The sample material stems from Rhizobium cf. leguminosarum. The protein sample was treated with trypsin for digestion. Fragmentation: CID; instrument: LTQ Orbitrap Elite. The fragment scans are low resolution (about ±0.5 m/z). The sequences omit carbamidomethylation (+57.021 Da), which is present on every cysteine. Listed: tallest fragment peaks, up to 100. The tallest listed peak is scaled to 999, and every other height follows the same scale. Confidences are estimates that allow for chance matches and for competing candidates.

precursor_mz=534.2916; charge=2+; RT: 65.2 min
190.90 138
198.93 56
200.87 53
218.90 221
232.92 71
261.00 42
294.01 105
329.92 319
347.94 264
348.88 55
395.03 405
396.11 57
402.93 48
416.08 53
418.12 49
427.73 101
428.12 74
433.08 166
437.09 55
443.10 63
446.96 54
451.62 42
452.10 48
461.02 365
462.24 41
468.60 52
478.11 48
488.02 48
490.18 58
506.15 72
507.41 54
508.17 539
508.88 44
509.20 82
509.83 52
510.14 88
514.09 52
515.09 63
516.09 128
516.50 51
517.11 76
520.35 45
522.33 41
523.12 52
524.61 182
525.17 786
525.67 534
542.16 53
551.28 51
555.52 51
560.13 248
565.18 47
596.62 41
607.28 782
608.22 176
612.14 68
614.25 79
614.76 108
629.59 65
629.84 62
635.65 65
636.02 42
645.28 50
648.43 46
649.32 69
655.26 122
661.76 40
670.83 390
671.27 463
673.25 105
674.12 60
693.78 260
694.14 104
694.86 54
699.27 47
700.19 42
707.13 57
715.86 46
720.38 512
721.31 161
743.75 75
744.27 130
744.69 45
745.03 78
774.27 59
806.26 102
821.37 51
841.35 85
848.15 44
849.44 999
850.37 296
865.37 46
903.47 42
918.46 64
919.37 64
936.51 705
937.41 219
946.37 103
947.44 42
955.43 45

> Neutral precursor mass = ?
First m/z − 1.00728, then × 2: 1066.569 Da.

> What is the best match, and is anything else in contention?
* MSEIVITFK - secure, 99%

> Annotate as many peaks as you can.
190.90 a(2)+, 200.87 b(2)-H2O+, 218.90 b(2)+, 294.01 y(2)+, 329.92 b(3)-H2O+, 347.94 b(3)+, 395.03 y(3)+, 396.11 y(3)+ isotope, 433.08 a(4)+, 443.10 b(4)-H2O+, 461.02 b(4)+, 490.18 y(4)-H2O+, 508.17 y(4)+, 525.17 precursor-H2O++, 542.16 b(5)-H2O+, 560.13 b(5)+, 607.28 y(5)+, 608.22 y(5)+ isotope, 655.26 b(6)-H2O+, 673.25 b(6)+, 674.12 b(6)+ isotope, 720.38 y(6)+, 721.31 y(6)+ isotope, 774.27 b(7)+, 849.44 y(7)+, 850.37 y(7)+ isotope, 918.46 y(8)-H2O+, 936.51 y(8)+, 937.41 y(8)+ isotope

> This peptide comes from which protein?
Glucose-6-phosphate 1-dehydrogenase (zwf, A0A154IJ14, Rhizobium leguminosarum), residues 347 to 355; the same sequence is also encoded elsewhere (other genes: 1).

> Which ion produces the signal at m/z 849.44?
The peak at m/z 849.44 is assigned to y(7)+, which represents the last 7 residues (EIVITFK), charge 1+.

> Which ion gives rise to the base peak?
m/z 849.44 is assigned as y(7)+, that is, the last 7 residues (EIVITFK), charge 1+.

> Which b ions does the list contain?
b2, b3, b4, b5, b6 and b7.